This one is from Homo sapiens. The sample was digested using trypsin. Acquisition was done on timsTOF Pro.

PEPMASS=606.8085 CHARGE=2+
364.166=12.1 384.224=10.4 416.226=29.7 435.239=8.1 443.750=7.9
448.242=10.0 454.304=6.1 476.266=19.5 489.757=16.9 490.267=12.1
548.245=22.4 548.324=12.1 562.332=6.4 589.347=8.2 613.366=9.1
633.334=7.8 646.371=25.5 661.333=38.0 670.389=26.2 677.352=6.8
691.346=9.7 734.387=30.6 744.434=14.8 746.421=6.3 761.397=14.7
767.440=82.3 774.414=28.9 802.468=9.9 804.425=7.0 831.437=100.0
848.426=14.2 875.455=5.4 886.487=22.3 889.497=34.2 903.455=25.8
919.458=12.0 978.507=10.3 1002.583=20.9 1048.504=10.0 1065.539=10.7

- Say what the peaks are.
  y3 +LM[Oxidation]R (435.24), y4 +L (548.32), y6 +GE (734.39), y7 +P (831.44), y7++ (416.23), y8 +F (978.51), y8++ (489.76), y9 +S (1065.54), y5-CH4SO (613.37), y6-CH4SO (670.39), y7-CH4SO (767.44), y7-CH4SO++ (384.22), y9-NH3 (1048.50), b3-H2O (364.17)

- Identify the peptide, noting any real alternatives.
    FSFPGELLM[Oxidation]R [99%]

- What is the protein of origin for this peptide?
  Excitatory amino acid transporter 4 (SLC1A6, P48664), residues 89 to 98 (not unique: other genes encoding it, 1).

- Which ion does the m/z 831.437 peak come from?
  Ion y7 is the peak at m/z 831.437: the last 7 residues (PGELLMR), charge 1+.

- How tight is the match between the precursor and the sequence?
  The calculated m/z equals 606.8077; accordingly, the error equals +1.3 ppm.

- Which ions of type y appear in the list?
  y3, y4, y6, y7, y8 and y9.